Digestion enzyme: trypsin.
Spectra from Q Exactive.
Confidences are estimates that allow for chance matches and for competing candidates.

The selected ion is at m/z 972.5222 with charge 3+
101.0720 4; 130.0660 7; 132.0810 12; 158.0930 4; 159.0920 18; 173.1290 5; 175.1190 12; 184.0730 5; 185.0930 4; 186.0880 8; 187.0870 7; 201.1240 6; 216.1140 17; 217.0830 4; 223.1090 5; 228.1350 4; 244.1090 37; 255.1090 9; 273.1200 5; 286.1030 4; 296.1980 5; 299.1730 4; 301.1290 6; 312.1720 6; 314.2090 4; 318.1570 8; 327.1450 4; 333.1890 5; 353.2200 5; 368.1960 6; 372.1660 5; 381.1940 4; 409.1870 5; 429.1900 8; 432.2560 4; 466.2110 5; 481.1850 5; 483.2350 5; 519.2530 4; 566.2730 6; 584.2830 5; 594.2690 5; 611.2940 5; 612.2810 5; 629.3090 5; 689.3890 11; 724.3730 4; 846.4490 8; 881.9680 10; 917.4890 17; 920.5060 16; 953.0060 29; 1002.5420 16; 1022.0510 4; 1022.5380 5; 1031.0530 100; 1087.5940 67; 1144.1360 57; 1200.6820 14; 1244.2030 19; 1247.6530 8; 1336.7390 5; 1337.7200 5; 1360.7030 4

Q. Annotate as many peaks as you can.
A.
175.12  y1 +R
333.19  y3 +TG
432.26  y4 +V
920.51  y8
689.39  y12²⁺
846.45  y15²⁺ +GQE
881.97  y16²⁺ +A
917.49  y17²⁺ +A
953.01  y18²⁺ +A
1002.54  y19²⁺ +V
1031.05  y20²⁺ +G
1087.59  y21²⁺ +I
1144.14  y22²⁺ +I
1200.68  y23²⁺ +I
1244.20  y24²⁺ +S
1336.74  y26²⁺ +GQ
244.11  b2 +GW
301.13  b3 +G
429.19  b4 +Q
629.31  b6 +SI
158.09  y1-NH3
1247.65  y11-NH3
1022.05  y20-H2O²⁺
1022.54  y20-NH3²⁺
611.29  b6-H2O
612.28  b6-NH3
724.37  b7-H2O
216.11  a2
173.13  int. SI-CO
186.09  int. GQ
201.12  int. SI
228.14  int. GVA
255.11  int. GQS-H2O
273.12  int. GQS
296.20  int. SII-H2O
299.17  int. GVAA
314.21  int. SII
372.17  int. WGQ
101.07  Imm-Q
159.09  Imm-W

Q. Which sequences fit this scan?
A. GWGQSIIIGVAAAGQEISTRPFMLVTGR (confident, 99%)